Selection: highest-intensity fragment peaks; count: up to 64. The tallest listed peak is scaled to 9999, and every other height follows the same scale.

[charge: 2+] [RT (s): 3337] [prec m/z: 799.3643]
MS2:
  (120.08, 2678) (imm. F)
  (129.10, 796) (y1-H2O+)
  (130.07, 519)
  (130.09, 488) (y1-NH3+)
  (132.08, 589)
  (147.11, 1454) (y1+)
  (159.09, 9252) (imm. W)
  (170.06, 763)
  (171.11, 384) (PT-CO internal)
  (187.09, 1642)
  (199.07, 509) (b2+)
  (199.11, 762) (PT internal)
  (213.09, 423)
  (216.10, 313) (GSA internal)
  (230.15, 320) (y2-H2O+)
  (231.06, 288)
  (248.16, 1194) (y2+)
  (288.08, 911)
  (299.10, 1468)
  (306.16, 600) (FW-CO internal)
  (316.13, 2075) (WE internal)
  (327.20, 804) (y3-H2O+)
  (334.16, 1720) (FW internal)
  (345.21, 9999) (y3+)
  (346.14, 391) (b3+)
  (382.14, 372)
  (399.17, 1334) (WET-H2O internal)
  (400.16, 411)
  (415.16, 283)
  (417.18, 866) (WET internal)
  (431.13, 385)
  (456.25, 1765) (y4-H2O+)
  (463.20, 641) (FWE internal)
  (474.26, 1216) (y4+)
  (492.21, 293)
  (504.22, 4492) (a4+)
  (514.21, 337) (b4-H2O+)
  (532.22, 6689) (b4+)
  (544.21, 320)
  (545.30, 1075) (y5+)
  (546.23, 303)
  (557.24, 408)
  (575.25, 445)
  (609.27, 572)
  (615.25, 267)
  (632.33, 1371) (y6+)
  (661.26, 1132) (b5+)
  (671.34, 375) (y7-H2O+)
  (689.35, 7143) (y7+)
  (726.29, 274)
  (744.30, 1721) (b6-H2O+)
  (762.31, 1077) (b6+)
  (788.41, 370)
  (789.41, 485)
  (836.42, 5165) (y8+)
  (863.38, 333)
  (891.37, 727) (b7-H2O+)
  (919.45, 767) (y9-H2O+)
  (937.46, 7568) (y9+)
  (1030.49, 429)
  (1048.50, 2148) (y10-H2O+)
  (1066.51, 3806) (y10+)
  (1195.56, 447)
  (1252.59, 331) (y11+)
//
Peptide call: (pyro)-QSFWETFGSAEPTK
Conf.: 99%
PTMs: cyclisation to pyroglutamate on the N-terminus
Chemical formula: C74H100N16O24
Calculated monoisotopic mass: 1596.7096 Da
Protein match: ADP-ribosylation factor GTPase-activating protein 1 (ARFGAP1, Q8N6T3)
Protein positions: 326-339
Taxon: Homo sapiens
Precursor neutral mass: 1596.714 Da
Order not fixed by the main ion series: Q1-S2

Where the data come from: Sample from Homo sapiens. How were the ions fragmented? By HCD.